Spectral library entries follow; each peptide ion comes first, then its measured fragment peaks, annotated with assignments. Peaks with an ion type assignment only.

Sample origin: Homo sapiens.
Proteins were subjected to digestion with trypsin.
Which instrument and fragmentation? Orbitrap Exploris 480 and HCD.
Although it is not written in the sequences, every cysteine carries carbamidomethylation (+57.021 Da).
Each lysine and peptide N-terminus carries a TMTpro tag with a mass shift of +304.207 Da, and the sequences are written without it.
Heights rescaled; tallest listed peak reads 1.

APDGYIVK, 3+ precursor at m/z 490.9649
(136.075 1.000) = immonium Y
(451.319 0.714) = y1
(376.251 0.695) = b1
(645.352 0.631) = b4
(550.388 0.567) = y2
(808.415 0.353) = b5
(780.420 0.284) = a5
(588.330 0.192) = b3
(305.214 0.123) = whole tag
(348.256 0.089) = a1
(663.471 0.066) = y3
(270.108 0.039) = internal PDG
(213.087 0.036) = internal PD
(921.499 0.023) = b6
(617.357 0.018) = a4
(790.403 0.018) = b5-H2O
Assignment confidence: 99%

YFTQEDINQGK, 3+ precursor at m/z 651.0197
(451.320 1.000) = y1
(508.341 0.854) = y2
(468.278 0.763) = b1
(615.346 0.704) = b2
(120.081 0.594) = immonium F
(1088.522 0.522) = b6
(716.394 0.498) = b3
(305.214 0.496) = whole tag
(698.383 0.262) = b3-H2O
(844.452 0.225) = b4
(750.444 0.189) = y4
(440.283 0.162) = a1
(733.418 0.159) = y4-NH3
(136.076 0.148) = immonium Y
(619.373 0.148) = y3-NH3
(636.400 0.146) = y3
(587.352 0.110) = a2
(230.114 0.104) = internal TQ
(973.497 0.077) = b5
(688.400 0.076) = a3
Assignment confidence: 99%

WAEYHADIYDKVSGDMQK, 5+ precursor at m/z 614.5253
(589.283 1.000) = b7 2+
(451.320 0.873) = y1
(110.071 0.634) = immonium H
(854.437 0.452) = b4
(305.214 0.378) = whole tag
(136.076 0.372) = immonium Y
(691.373 0.358) = b3
(496.251 0.298) = b5 2+
(579.378 0.267) = y2
(562.354 0.266) = y2-NH3
(667.684 0.259) = b11 3+
(645.826 0.242) = b8 2+
(784.870 0.151) = b10 2+
(531.770 0.143) = b6 2+
(260.088 0.133) = internal SGD
(711.399 0.101) = internal YDK
(281.679 0.094) = y2-NH3 2+
(145.061 0.082) = internal SG
(548.337 0.076) = internal DK
(491.295 0.076) = b1
(826.441 0.076) = a4
(324.130 0.056) = internal HAD
(727.357 0.050) = b9 2+
(700.707 0.046) = b12 3+
Assignment confidence: 99%

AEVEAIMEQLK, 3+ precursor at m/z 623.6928
(451.320 1.000) = y1
(804.441 0.901) = b5
(733.405 0.624) = b4
(564.404 0.331) = y2
(604.363 0.298) = b3
(505.294 0.278) = b2
(917.526 0.244) = b6
(305.215 0.162) = whole tag
(692.462 0.107) = y3
(233.096 0.093) = internal ME-CO
(261.090 0.087) = internal ME
(376.251 0.083) = b1
(821.504 0.079) = y4
(675.438 0.078) = y3-NH3
(776.447 0.051) = a5
(952.547 0.043) = y5
Assignment confidence: 99%